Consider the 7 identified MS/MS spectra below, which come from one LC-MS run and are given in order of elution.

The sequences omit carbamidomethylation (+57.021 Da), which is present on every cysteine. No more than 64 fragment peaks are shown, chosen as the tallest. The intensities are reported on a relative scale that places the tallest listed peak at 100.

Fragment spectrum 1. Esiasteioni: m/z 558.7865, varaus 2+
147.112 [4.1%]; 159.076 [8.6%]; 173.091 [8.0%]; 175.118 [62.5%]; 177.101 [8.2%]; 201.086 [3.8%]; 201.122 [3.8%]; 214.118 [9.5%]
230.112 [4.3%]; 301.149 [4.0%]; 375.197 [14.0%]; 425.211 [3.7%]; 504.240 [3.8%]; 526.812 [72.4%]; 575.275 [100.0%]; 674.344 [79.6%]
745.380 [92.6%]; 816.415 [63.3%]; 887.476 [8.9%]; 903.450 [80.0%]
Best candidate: GGVSAAVAEAER
Confidence: 99%
Runners-up: none in contention
Bonds covered: 8 of 11; Residues the ladder does not order: G1-V3, A10-E11
Assigned peaks: 575.275 (y5), 745.380 (y7), 903.450 (y9), 674.344 (y6), 816.415 (y8), 175.118 (y1), 375.197 (y3), 214.118 (b3), 159.076 (int(SA)), 173.091 (int(AE-CO)), 230.112 (int(SAA)), 301.149 (b4), 504.240 (y4), 201.086 (int(AE)), 425.211 (b6-H2O)

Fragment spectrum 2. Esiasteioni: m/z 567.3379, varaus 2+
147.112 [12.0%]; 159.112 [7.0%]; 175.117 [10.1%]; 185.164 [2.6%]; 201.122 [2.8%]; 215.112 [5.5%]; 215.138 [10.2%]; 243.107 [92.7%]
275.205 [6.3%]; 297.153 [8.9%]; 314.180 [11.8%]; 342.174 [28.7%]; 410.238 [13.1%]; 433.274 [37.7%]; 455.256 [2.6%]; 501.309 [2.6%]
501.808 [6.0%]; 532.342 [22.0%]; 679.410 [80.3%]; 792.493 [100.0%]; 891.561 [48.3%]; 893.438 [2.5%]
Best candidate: GGQVLFVGTKK
Confidence: 99%
Runners-up: none in contention
Bonds covered: 7 of 10; Residues the ladder does not order: G1-Q3, G8-T9
Assigned peaks: 792.493 (y7), 243.107 (b3), 679.410 (y6), 891.561 (y8), 433.274 (y4), 342.174 (b4), 532.342 (y5), 147.112 (y1), 314.180 (a4), 275.205 (y2), 215.112 (a3), 501.309 (y9-H2O²⁺), 455.256 (b5)

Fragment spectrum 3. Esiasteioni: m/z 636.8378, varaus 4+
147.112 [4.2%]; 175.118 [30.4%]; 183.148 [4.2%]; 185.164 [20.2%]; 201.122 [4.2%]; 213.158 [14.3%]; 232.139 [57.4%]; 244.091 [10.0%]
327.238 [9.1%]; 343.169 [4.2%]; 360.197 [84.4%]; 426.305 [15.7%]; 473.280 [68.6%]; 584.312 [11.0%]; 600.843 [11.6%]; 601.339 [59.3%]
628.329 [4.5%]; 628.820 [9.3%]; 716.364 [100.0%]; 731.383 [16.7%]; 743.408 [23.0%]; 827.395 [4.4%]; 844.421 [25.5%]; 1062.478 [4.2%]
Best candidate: KVVVTKDDTTIVEGAGSQDQIQGR
Confidence: 90%
Runners-up: none in contention
Bonds covered: 11 of 23; Residues the ladder does not order: K1-V3, T5-I11, V12-G14, A15-S17
Assigned peaks: 716.364 (y6), 360.197 (y3), 473.280 (y4), 601.339 (y5), 232.139 (y2), 175.118 (y1), 844.421 (y7), 743.408 (b14²⁺), 185.164 (int(IV-CO)), 426.305 (b4), 213.158 (int(IV)), 600.843 (b11²⁺), 584.312 (y5-NH3), 244.091 (int(QD)), 327.238 (b3), 827.395 (y7-NH3), 201.122 (int(VT)), 343.169 (y3-NH3)

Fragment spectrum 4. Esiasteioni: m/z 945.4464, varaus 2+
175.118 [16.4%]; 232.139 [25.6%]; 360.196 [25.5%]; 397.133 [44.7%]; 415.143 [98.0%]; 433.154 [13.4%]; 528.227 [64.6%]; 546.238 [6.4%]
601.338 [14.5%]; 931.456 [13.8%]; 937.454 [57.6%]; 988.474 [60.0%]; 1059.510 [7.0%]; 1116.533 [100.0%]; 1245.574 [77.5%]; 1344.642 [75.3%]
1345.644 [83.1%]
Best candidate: DDTTIVEGAGSQDQIQGR
Confidence: 99%
Runners-up: none in contention
Bonds covered: 11 of 17; Residues the ladder does not order: D1-T4, S11-D13, Q14-I15
Assigned peaks: 1116.533 (y11), 415.143 (b4-H2O), 1345.644 (y13 13C), 1245.574 (y12), 1344.642 (y13), 528.227 (b5-H2O), 988.474 (y9), 232.139 (y2), 360.196 (y3), 175.118 (y1), 601.338 (y5), 931.456 (y8), 433.154 (b4), 1059.510 (y10), 546.238 (b5)

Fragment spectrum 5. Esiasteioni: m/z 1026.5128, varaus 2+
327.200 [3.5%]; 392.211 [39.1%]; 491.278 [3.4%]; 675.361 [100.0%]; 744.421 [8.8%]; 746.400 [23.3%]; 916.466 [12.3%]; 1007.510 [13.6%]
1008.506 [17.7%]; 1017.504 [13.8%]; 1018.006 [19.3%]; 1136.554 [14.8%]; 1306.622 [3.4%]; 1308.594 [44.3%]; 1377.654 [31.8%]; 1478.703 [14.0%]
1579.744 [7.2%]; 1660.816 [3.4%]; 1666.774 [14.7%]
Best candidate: SKGLSTGLGDEGGFAPSVGSTK
Confidence: 90%
Runners-up: none in contention
Bonds covered: 10 of 21; Residues the ladder does not order: S1-L4, G7-L8, G9-D10, G12-F14, P16-S17, G19-K22
Assigned peaks: 675.361 (y7), 1308.594 (y14), 392.211 (y4), 1377.654 (b15), 746.400 (y8), 1018.006 (p-NH3²⁺), 1136.554 (y12), 1666.774 (y18), 1478.703 (y16), 1017.504 (p-H2O²⁺), 1007.510 (y11), 916.466 (b10), 744.421 (b8), 1579.744 (y17), 491.278 (y5), 1306.622 (b14), 1660.816 (b18)

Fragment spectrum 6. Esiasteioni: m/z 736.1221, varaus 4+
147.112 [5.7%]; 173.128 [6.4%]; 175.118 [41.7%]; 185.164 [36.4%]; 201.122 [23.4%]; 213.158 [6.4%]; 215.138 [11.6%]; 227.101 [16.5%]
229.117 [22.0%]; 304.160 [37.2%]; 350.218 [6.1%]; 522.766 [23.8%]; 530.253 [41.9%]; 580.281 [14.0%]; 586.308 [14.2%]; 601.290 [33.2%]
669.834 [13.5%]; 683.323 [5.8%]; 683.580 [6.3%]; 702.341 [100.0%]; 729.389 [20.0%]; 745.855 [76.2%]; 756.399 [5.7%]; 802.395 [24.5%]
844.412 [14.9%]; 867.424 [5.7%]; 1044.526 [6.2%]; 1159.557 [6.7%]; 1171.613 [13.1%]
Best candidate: VLHDKYPELNELSPFDSIDKAPEER
Confidence: 99%
Runners-up: none in contention
Bonds covered: 14 of 24; Residues the ladder does not order: V1-L2, D4-Y6, P7-E11, P14-F15, S17-I18, P22-E23
Assigned peaks: 702.341 (y12²⁺), 745.855 (y13²⁺), 530.253 (y4), 175.118 (y1), 304.160 (y2), 185.164 (a2), 601.290 (y5), 802.395 (y14²⁺), 522.766 (y9²⁺), 201.122 (int(LS)), 229.117 (int(ID)), 729.389 (y6), 227.101 (int(PE)), 844.412 (y7), 580.281 (y10²⁺), 669.834 (b11²⁺), 1159.557 (y10), 173.128 (int(LS-CO)), 213.158 (b2), 1044.526 (y9), 350.218 (b3), 756.399 (b6)

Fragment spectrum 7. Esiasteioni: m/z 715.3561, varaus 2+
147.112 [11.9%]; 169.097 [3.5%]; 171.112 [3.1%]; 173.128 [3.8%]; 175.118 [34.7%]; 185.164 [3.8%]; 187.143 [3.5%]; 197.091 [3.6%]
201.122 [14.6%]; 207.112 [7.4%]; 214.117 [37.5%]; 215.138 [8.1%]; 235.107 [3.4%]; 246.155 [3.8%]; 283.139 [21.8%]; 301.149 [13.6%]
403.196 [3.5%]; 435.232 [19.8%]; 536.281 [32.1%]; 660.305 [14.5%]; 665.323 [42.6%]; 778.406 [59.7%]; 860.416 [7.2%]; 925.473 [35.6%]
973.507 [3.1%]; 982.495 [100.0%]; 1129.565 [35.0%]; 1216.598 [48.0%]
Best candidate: VNSFGFIETPYR
Confidence: 90%
Runners-up: none in contention
Bonds covered: 9 of 11; Residues the ladder does not order: V1-N2, P10-Y11
Assigned peaks: 982.495 (y8), 778.406 (y6), 1216.598 (y10), 665.323 (y5), 214.117 (b2), 925.473 (y7), 1129.565 (y9), 175.118 (y1), 536.281 (y4), 283.139 (b3-H2O), 435.232 (y3), 301.149 (b3), 207.112 (int(SF-CO)), 197.091 (b2-NH3), 235.107 (int(SF))

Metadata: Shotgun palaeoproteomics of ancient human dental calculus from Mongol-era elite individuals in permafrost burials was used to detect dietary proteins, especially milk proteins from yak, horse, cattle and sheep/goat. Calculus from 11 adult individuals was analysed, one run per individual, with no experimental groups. Digestion of the proteins employed trypsin.